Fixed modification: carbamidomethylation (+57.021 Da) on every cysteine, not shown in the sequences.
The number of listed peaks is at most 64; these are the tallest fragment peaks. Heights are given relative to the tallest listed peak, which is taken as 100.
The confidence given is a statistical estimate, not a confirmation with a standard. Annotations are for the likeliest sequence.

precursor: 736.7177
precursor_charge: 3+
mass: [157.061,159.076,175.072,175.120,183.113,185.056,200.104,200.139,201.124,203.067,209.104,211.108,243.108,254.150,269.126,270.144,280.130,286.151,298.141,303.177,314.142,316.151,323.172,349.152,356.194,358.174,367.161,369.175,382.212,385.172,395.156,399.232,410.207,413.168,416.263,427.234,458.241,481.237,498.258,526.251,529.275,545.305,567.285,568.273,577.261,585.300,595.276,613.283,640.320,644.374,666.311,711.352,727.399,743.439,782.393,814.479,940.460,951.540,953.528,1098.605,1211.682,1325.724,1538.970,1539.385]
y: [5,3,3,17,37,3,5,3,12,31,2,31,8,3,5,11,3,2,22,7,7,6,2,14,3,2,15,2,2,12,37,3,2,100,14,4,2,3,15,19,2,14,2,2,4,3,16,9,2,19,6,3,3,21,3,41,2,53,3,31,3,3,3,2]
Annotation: internal SA (159.076) | internal SD-CO (175.072) | y1 (175.120) | a2 (183.113) | internal SD-H2O (185.056) | internal AAG (200.104) | internal LS (201.124) | internal SD (203.067) | internal HA (209.104) | b2 (211.108) | internal GAN (243.108) | a3 (270.144) | b3-H2O (280.130) | y2-NH3 (286.151) | b3 (298.141) | y2 (303.177) | internal SDL (316.151) | internal GANL (356.194) | a4 (385.172) | b4-H2O (395.156) | y3-NH3 (399.232) | b4 (413.168) | y3 (416.263) | a5 (498.258) | b5 (526.251) | y4 (545.305) | b6-H2O (595.276) | b6 (613.283) | y5 (644.374) | b7-H2O (666.311) | y13^2+ (727.399) | y6 (743.439) | y7 (814.479) | y8 (951.540) | y9 (1098.605) | y10 (1211.682) | y11 (1325.724)
First choice: [Gln->pyro-Glu]-QVSDLSAAGANLFHAVVELQR
Chance of being right: 0.99
Modifications: cyclisation to pyroglutamate on the N-terminus | Chemical formula: C97H154N28O31 | Monoisotopic mass: 2207.1335 Da | Intensity explained: 86% | Bonds covered: 17 of 20

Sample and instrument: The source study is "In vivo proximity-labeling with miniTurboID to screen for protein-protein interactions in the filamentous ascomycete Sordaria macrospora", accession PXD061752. The biological source of the sample is Sordaria macrospora. The sample: material: mycelium, biotin affinity-enriched proteins; medium: Biomalt maize medium. The enzyme used for digestion was trypsin. Instrument for these spectra: Q Exactive HF. Fragments with a clear isotope pattern were recalculated as singly charged ions.